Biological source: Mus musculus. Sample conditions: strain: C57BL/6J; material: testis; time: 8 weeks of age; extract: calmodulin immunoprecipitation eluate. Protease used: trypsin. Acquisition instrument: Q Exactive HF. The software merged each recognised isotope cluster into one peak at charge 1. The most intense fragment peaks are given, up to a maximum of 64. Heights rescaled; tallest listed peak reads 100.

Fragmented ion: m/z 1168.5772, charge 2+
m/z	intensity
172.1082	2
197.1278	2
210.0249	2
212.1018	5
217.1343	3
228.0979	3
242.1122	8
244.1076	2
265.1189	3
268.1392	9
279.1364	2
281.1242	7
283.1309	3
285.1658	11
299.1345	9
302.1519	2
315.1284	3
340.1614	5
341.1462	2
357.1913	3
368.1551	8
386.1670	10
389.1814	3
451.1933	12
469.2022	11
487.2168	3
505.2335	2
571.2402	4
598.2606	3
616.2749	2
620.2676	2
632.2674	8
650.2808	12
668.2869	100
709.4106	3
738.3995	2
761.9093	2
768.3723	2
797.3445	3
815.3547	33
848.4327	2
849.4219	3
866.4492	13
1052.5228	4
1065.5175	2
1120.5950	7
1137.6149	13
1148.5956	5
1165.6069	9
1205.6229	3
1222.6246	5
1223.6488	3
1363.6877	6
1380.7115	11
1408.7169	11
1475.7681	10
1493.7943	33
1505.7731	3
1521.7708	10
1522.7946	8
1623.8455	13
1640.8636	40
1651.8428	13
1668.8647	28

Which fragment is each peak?
283.13 y2, 571.24 y6, 668.29 y7, 815.35 y8, 285.17 b2, 866.45 b8, 1052.52 b9, 1165.61 b10, 1222.62 b11, 1408.72 b12, 1521.77 b13, 1668.86 b14, 265.12 y2-H2O, 650.28 y7-H2O, 797.34 y8-H2O, 268.14 b2-NH3, 848.43 b8-H2O, 849.42 b8-NH3, 1148.60 b10-NH3, 1205.62 b11-NH3, 1651.84 b14-NH3, 1137.61 a10, 1380.71 a12, 1493.79 a13, 1640.86 a14, 242.11 internal-PGS, 244.11 internal-GW, 299.13 internal-PGSG, 302.15 internal-FPG, 340.16 internal-PGQG, 357.19 internal-WIG, 386.17 internal-PGSGS, 389.18 internal-FPGS, 487.22 internal-PGSGST

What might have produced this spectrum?
QRPGQGLEWIGWIFPGSGSTY 0.99

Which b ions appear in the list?
b2, b8, b9, b10, b11, b12, b13 and b14.

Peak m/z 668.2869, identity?
The ion observed at m/z 668.2869 is y7. It represents the last 7 residues (PGSGSTY), charge 1+.